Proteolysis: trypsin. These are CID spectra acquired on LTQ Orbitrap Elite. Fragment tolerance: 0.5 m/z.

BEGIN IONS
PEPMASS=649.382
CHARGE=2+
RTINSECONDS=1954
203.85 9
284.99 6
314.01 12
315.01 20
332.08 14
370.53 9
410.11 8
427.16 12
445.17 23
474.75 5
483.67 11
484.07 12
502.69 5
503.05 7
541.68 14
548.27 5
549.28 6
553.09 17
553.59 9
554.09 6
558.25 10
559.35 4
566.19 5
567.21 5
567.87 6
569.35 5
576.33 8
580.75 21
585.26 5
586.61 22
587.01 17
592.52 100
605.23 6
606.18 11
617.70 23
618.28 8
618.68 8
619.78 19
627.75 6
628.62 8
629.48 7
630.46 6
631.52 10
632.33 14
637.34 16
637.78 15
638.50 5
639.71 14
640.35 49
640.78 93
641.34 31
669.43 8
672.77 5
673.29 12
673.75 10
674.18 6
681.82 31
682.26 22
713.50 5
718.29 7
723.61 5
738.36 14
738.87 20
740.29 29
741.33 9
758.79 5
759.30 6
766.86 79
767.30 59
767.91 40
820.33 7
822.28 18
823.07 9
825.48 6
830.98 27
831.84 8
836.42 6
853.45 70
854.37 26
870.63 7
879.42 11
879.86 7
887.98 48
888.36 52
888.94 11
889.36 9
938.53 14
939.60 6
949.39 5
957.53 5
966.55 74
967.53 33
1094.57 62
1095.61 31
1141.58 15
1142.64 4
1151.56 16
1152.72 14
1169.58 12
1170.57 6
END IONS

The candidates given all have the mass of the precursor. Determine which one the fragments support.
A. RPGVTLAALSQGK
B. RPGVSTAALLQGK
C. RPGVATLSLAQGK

The answer is RPGVSTAALLQGK, option B. Matched fragment ions of the b and y series: 15 for A, 20 for B and 12 for C.

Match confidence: 0.99
Peaks accounted for:
332.08,y3
410.11,b4
427.16,y4-H2O or b9^2
445.17,y4
558.25,y5
559.35,y5 13C
640.78,precursor-H2O^2
669.43,b7
740.29,b8
741.33,b8 13C
825.48,a9
836.42,b9-NH3
853.45,b9
854.37,b9 13C
888.36,y9
938.53,a10
949.39,b10-NH3
966.55,b10
967.53,b10 13C
1094.57,b11
1095.61,b11 13C
1141.58,y12
1142.64,y12 13C
1151.56,b12
1152.72,b12 13C